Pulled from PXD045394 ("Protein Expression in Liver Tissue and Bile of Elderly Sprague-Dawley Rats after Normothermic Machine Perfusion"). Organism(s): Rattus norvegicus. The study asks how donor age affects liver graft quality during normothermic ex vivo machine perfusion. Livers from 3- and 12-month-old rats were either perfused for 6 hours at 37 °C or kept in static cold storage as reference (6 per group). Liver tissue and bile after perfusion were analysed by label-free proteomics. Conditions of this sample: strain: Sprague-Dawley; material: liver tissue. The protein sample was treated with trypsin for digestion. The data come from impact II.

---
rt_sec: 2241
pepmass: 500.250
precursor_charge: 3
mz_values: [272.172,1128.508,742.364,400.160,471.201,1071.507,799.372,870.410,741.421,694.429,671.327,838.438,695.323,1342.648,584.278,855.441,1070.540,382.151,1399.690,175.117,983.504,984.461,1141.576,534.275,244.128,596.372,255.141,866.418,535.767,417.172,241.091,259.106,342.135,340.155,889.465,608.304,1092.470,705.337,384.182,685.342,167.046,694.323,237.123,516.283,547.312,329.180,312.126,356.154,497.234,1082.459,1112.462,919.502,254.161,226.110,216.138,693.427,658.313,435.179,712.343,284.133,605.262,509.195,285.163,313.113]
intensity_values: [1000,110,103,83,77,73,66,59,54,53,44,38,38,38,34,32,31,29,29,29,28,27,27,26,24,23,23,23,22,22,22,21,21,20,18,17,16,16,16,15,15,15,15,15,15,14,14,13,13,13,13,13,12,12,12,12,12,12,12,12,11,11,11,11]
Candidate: VGSNASQLAHFDPR
How sure: 99%
Mods: none
Elemental formula: C64H99N21O21
Matched intensity: 62%
Cleavages seen: 12 of 13
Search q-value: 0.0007
From protein: Glycerol-3-phosphate dehydrogenase [NAD(+)], cytoplasmic (Gpd1, O35077)
Protein's organism: Rattus norvegicus
Precursor neutral mass: 1497.728 Da
Cleavage: one end was not made by the enzyme
Order not shown by the fragments: F11-D12
Matched peaks: 272.172 y2, 742.364 y6, 400.160 int(HFD), 471.201 int(AHFD), 671.327 y5, 1342.648 y12, 855.441 y7, 1070.540 y9, 1399.690 y13, 175.117 y1, 983.504 y8, 1141.576 y10, 534.275 y4, 244.128 b3, 255.141 y2-NH3, 535.767 y9^2, 241.091 int(GSN-H2O), 259.106 int(GSN), 329.180 int(SQL), 254.161 y2-H2O, 216.138 a3